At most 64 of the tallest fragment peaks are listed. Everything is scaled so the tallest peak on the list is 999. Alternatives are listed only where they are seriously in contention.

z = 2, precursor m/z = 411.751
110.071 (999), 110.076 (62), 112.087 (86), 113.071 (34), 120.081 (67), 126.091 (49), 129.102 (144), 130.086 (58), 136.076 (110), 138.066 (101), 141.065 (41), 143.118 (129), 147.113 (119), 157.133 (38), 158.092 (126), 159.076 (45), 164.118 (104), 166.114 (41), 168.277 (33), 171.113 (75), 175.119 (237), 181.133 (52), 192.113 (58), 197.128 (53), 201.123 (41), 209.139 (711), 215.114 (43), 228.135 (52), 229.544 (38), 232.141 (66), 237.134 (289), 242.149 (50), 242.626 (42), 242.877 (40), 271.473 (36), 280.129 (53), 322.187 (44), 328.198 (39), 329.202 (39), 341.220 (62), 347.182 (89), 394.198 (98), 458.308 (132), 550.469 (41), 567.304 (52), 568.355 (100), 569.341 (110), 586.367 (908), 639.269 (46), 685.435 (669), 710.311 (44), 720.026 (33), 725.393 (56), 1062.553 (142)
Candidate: HVQLLGR 0.85
PTMs: none
Chemical formula: C36H63N13O9
Calculated mass: 821.4872 Da
Matched intensity: 69%
Backbone bonds with an ion: 5 of 6
Observed mass: 821.487 Da
Order not fixed by the main ion series: none
Labelled peaks: 175.119 -> y1 | 232.141 -> y2 | 458.308 -> y4 | 586.367 -> y5 | 685.435 -> y6 | 237.134 -> b2 | 158.092 -> y1-NH3 | 215.114 -> y2-NH3 | 328.198 -> y3-NH3 | 569.341 -> y5-NH3 | 347.182 -> b3-H2O | 209.139 -> a2 | 143.118 -> int LG-CO | 171.113 -> int LG | 228.135 -> int VQ | 242.149 -> int QL | 341.220 -> int VQL | 110.071 -> Imm-H | 112.087 -> Imm-R-NH3

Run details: Organism(s): Homo sapiens. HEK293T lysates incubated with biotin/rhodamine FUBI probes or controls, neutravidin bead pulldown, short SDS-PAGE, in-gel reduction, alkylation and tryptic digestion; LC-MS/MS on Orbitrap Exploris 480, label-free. Sample details: strain: HEK293T; material: cell lysate pulldown; extract: neutravidin affinity pulldown. Proteolytic enzyme: trypsin. Instrument = Orbitrap Exploris 480. Multiply charged fragments may be listed at their singly charged m/z, since the data were charge-deconvoluted.